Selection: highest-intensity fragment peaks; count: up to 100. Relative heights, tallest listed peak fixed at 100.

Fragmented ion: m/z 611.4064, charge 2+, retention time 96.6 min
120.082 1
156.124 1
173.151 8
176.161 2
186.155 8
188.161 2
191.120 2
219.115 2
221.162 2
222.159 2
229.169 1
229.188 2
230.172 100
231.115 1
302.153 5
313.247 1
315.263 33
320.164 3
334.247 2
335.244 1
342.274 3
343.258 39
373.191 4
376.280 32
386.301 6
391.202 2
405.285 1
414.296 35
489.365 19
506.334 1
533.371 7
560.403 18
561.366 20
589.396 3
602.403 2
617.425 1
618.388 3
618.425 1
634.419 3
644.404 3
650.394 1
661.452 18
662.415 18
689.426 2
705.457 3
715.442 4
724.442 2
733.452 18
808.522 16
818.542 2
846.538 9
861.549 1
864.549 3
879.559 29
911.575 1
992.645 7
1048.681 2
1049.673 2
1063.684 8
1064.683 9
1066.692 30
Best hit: [TMT6plex]-IAFTALK[TMT6plex], probability 75%; [TMT6plex]-LAFTALK[TMT6plex], probability 25%
The sequence fits with Ile and with Leu.
Precursor neutral mass: 1220.798 Da
What each peak is (best match):
120.08 Imm-F
191.12 int AF-CO
219.12 int AF
230.17 intact tag
302.15 int AFT-H2O
315.26 a1
320.16 int AFT
343.26 b1
376.28 y1
386.30 a2
391.20 int AFTA
414.30 b2
489.37 y2
533.37 a3
560.40 y3
561.37 b3
602.40 precursor-H2O++
634.42 a4
644.40 b4-H2O
661.45 y4
662.42 b4
705.46 a5
715.44 b5-H2O
733.45 b5
808.52 y5
818.54 a6
846.54 b6
861.55 y6-H2O
879.56 y6

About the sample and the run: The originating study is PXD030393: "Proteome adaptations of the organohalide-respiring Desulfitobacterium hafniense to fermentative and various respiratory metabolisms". The sample comes from Desulfitobacterium hafniense DCB-2. Sample conditions: strain: DCB-2; material: cells; extract: OFF-Gel peptide fraction; fraction: 12. The sample was digested using trypsin. Spectra from Orbitrap Fusion Lumos, fragmentation method HCD.